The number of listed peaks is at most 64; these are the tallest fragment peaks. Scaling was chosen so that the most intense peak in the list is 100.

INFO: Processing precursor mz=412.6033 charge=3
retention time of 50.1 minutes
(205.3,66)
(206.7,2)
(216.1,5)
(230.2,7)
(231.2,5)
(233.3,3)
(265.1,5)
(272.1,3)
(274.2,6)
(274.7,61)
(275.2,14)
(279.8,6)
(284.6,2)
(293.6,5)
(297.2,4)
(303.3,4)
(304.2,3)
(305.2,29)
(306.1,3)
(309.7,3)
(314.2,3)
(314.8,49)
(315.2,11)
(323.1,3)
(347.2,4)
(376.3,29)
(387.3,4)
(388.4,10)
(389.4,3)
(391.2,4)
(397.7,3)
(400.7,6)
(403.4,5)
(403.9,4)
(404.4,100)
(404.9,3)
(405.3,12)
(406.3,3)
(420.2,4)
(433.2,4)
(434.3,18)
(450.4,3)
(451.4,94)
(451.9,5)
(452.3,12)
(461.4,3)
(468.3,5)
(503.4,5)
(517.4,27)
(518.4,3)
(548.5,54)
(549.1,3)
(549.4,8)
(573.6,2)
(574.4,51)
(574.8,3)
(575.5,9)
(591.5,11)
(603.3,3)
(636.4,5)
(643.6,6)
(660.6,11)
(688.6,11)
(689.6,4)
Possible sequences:
1. [TMTpro]-VGGLGPK[TMTpro] (fairly high, 95%)
Modifications: a TMTpro tag on the N-terminus and a TMTpro tag on K7
Monoisotopic mass: 1234.7895 Da
Error: -1.1 ppm
Bond coverage: 4 of 6
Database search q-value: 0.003
Protein: Gamma-tubulin complex component 6 (TUBGCP6, Q96RT7)
Position in protein: 79-85
Protein's organism: Homo sapiens
Stretches of unproven order: G3-G5
Assigned peaks: y2++ at 274.7, a1 at 376.3, y5++ at 388.4, b1 at 404.4, y1-NH3 at 434.3, y1 at 451.4, b2 at 461.4, y2 at 548.5, b5 at 688.6, b5 isotope at 689.6

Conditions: The sample is from Homo sapiens. The protease used was trypsin. Instrument: Orbitrap Eclipse (fragmentation by HCD). MS2 resolution: low (0.5 m/z tolerance).